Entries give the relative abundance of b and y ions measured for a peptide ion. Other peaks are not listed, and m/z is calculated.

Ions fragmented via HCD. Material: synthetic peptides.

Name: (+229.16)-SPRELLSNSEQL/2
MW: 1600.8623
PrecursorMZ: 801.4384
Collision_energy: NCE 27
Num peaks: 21
260.160 13 y2
317.202 16 b1
389.203 2 y3
463.287 3 b6^2
476.235 2 y4
506.803 2 b7^2
563.825 5 b8^2
570.356 2 b3
590.278 1 y5
607.341 6 b9^2
671.862 44 b10^2
677.310 4 y6
699.399 3 b4
735.891 100 b11^2
812.483 4 b5
925.567 7 b6
1012.599 2 b7
1126.642 2 b8
1213.674 2 b9
1285.675 7 y11
1342.716 11 b10

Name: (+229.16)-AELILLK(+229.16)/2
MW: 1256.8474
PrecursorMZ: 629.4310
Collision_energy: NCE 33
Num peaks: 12
301.207 48 b1
376.276 85 y1
430.250 81 b2
489.360 71 y2
543.334 87 b3
602.444 98 y3
656.418 100 b4
715.528 50 y4
769.502 68 b5
828.612 39 y5
882.586 38 b6
957.655 26 y6

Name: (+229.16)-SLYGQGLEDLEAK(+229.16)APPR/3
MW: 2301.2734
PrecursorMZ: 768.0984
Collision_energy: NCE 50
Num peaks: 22
175.119 52 y1
272.172 16 y2
317.202 100 b1
369.224 41 y3
399.263 1 y5^2
430.286 76 b2
434.782 5 y6^2
440.262 18 y4
555.845 4 y8^2
593.350 46 b3
650.371 28 b4
778.430 25 b5
797.519 3 y5
835.451 30 b6
868.557 9 y6
948.535 4 b7
997.599 4 y7
1077.578 3 b8
1110.683 6 y8
1192.605 9 b9
1225.710 3 y9
1524.858 1 y12

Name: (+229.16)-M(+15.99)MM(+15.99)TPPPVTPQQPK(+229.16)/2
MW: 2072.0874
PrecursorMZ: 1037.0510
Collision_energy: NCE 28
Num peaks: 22
376.276 4 y1
377.206 10 b1
473.328 100 y2
508.246 6 b2
562.337 1 y8^2
601.387 10 y3
610.864 4 y9^2
655.281 11 b3
659.390 27 y10^2
709.914 2 y11^2
729.446 1 y4
756.329 41 b4
826.498 60 y5
853.382 1 b5
927.546 18 y6
1123.667 6 y8
1146.556 6 b8
1220.720 10 y9
1247.604 9 b9
1317.773 38 y10
1418.820 2 y11
1600.773 2 b12

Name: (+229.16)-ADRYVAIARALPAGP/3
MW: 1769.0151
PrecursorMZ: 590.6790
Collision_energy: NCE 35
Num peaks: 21
116.071 58 y1
173.092 100 y2
244.129 11 y3
286.671 42 b3^2
341.182 37 y4
368.203 11 b4^2
416.234 32 b2
417.737 5 b5^2
453.256 5 b6^2
509.798 11 b7^2
623.367 11 b9^2
658.885 5 b10^2
677.901 26 y13^2
715.427 11 b11^2
752.441 5 y8
799.472 16 b13^2
827.983 21 b14^2
865.525 5 y9
936.562 11 y10
1035.631 5 y11
1198.694 5 y12

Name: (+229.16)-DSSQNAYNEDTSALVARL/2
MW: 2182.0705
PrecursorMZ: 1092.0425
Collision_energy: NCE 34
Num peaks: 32
288.203 8 y2
345.197 82 b1
359.240 15 y3
432.229 31 b2
458.309 14 y4
519.261 28 b3
571.393 9 y5
642.430 8 y6
647.320 42 b4
729.462 11 y7
761.363 55 b5
830.509 100 y8
832.400 55 b6
945.536 20 y9
995.463 31 b7
1026.495 12 b17^2
1074.579 16 y10
1109.506 17 b8
1188.622 20 y11
1238.549 15 b9
1351.685 17 y12
1353.576 23 b10
1422.722 13 y13
1454.623 3 b11
1536.765 12 y14
1541.655 3 b12
1612.692 4 b13
1664.824 4 y15
1725.776 5 b14
1751.856 6 y16
1824.845 2 b15
1838.888 12 y17

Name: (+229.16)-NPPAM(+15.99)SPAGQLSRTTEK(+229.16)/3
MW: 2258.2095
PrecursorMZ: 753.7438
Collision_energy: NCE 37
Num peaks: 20
344.213 100 b1
376.276 15 y1
432.261 4 y5^2
441.266 11 b2
505.318 5 y2
606.366 9 y3
609.356 7 b4
624.859 2 y9^2
660.378 2 y10^2
707.414 11 y4
708.904 38 y11^2
752.420 16 y12^2
756.391 7 b5
825.938 2 y13^2
843.423 5 b6
861.456 2 y14^2
909.983 5 y15^2
958.509 20 y16^2
1416.801 5 y11
1503.833 2 y12

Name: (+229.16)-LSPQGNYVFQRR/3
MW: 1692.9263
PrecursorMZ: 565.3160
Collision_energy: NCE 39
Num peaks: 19
175.119 72 y1
303.677 3 y4^2
331.220 2 y2
343.254 37 b1
430.286 100 b2
434.743 2 y6^2
459.279 4 y3
520.275 3 y8^2
527.339 2 b3
606.347 8 y4
632.831 11 y10^2
655.398 13 b4
676.347 11 y11^2
705.415 3 y5
712.419 20 b5
760.415 4 b11^2
826.462 25 b6
989.525 5 b7
1039.543 3 y8

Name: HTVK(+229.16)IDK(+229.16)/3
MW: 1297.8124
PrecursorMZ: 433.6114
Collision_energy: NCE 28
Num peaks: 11
239.114 25 b2
338.182 2 b3
348.224 11 b4^2
376.276 32 y1
404.766 4 b5^2
462.279 4 b6^2
481.326 34 y4^2
491.303 16 y2
530.860 80 y5^2
581.384 100 y6^2
604.387 13 y3

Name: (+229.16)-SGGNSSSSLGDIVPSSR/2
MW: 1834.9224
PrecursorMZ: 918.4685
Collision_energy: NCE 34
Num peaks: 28
175.119 20 y1
262.151 5 y2
317.202 18 b1
349.183 3 y3
374.224 7 b2
431.245 7 b3
446.236 69 y4
545.288 29 b4
632.320 11 b5
646.328 1 y13^2
658.388 100 y6
719.352 10 b6
773.415 4 y7
806.384 10 b7
830.437 11 y8
893.416 13 b8
943.521 6 y9
1006.500 11 b9
1030.553 6 y10
1063.522 4 b10
1117.585 7 y11
1178.549 72 b11
1204.617 8 y12
1291.633 25 b12
1390.701 26 b13
1405.692 2 y14
1462.713 3 y15
1519.735 6 y16